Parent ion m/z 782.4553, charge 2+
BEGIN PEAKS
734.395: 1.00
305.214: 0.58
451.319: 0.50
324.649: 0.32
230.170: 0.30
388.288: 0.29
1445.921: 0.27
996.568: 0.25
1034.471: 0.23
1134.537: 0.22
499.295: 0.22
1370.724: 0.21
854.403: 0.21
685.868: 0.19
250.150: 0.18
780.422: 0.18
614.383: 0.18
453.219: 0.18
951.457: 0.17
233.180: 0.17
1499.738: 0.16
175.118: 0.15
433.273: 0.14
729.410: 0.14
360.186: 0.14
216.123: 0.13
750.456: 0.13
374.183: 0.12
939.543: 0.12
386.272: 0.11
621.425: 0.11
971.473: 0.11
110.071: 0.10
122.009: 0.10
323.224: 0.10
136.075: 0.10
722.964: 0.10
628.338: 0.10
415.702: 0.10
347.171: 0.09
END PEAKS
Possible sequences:
1. [TMTpro]-QAFEYGIK[TMTpro], 0.90
Modified residues: a TMTpro tag on the N-terminus and a TMTpro tag on K8
Precursor error: +0.4 ppm
Intensity explained: 20%
Bond coverage: 4 of 7
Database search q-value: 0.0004
Species: Mus musculus
Observed mass: 1562.896 Da
Order not shown by the fragments: A2-E4, G6-I7
Annotated peaks: 451.319 (y1); 621.425 (y3); 433.273 (b1); 780.422 (b4); 136.075 (Imm-Y); 305.214 (cleaved tag)

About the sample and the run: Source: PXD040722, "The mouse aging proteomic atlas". Derived from Mus musculus. Recorded for this sample: strain: C57BL/6J; genotype: wild type; mixed in run: ages 6, 15, 24 and 30 months. Proteolytic enzyme: trypsin. Recorded on Orbitrap Fusion Lumos.